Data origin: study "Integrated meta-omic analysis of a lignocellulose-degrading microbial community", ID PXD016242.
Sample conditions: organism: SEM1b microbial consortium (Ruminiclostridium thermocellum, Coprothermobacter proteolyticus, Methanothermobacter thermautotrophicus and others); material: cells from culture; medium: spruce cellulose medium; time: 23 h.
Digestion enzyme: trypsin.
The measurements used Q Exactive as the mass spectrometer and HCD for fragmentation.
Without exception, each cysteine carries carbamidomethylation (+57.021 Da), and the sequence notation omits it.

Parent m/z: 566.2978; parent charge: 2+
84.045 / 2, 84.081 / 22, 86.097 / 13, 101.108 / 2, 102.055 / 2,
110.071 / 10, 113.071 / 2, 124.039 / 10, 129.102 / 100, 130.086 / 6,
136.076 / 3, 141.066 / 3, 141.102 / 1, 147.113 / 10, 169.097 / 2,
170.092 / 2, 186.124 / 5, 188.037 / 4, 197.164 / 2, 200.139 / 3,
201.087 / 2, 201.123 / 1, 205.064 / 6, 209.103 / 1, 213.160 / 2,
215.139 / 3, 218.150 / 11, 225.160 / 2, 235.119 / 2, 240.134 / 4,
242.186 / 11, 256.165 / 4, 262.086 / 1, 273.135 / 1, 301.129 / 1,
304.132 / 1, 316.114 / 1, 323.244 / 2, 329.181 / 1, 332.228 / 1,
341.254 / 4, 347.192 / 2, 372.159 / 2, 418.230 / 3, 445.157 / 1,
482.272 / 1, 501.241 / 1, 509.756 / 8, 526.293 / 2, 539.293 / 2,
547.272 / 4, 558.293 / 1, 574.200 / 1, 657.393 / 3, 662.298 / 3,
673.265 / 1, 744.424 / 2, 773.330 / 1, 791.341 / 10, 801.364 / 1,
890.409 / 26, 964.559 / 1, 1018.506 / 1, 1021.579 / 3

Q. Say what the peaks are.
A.
mz,ion
147.113,y1 +K
218.150,y2 +A
347.192,y3 +E
418.230,y4 +A
547.272,y5 +E
662.298,y6 +N[+0.9840]
791.341,y7 +E
890.409,y8 +V
1018.506,y9 +K
509.756,y9^2
242.186,b2 +LK
341.254,b3 +V
129.102,y1-H2O
130.086,y1-NH3
200.139,y2-H2O
201.123,y2-NH3
329.181,y3-H2O
773.330,y7-H2O
501.241,y9-NH3^2
225.160,b2-NH3
323.244,b3-H2O
316.114,internal N[+0.9840]EA
445.157,internal EN[+0.9840]EA
84.045,Imm-E-H2O
84.081,Imm-K-NH3
86.097,Imm-L/I
101.108,Imm-K
102.055,Imm-E

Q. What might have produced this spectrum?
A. LKVEN[+0.9840]EAEAK - 0.99

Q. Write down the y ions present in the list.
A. y1, y2, y3, y4, y5, y6, y7, y8 and y9.

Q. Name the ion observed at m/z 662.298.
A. The ion y6 gives the peak at m/z 662.298; it corresponds to the last 6 residues (NEAEAK), charge 1+.

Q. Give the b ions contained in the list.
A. b2 and b3.